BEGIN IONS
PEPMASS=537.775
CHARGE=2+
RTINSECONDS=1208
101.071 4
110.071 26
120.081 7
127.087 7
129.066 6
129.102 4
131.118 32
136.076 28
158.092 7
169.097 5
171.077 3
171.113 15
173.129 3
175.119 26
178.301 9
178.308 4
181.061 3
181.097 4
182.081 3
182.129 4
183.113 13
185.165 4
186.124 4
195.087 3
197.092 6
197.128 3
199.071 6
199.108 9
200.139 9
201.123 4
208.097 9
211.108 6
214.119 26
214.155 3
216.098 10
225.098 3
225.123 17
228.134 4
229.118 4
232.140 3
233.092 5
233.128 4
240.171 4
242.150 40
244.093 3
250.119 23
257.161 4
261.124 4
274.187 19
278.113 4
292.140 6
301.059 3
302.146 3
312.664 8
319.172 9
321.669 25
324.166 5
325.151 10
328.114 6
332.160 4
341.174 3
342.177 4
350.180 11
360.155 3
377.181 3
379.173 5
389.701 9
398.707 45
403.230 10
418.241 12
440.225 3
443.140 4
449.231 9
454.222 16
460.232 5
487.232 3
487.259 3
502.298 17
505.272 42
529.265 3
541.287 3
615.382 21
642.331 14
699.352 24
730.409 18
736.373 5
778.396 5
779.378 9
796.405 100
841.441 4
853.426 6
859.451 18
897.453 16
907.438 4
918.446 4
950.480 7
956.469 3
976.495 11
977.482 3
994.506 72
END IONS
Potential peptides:
#1 TNEDLVEVR, near certain, 99%
PTMs: none
Molecular formula: C44H75N13O18
Intensity explained: 16%
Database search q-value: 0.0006
Precursor neutral mass: 1073.535 Da
Specificity: one end was not made by the enzyme
Order not fixed by the main ion series: T1-N2
Explained peaks:
ion	m/z
y(1)-NH3	158.092
y(1)	175.119
b(2)-NH3	199.071
b(2)	216.098
y(2)-NH3	257.161
y(2)	274.187
b(3)-NH3	328.114
y(3)	403.230
b(4)-NH3	443.140
y(4)	502.298
prec-NH3 2+	529.265
y(5)	615.382
y(6)	730.409
y(7)-H2O	841.441
y(7)	859.451
y(8)-NH3	956.469

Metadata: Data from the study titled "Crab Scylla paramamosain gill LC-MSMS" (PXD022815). The analysed material came from Scylla paramamosain. Protein cleavage by trypsin. Instrument: Orbitrap Fusion Lumos; fragmentation: HCD.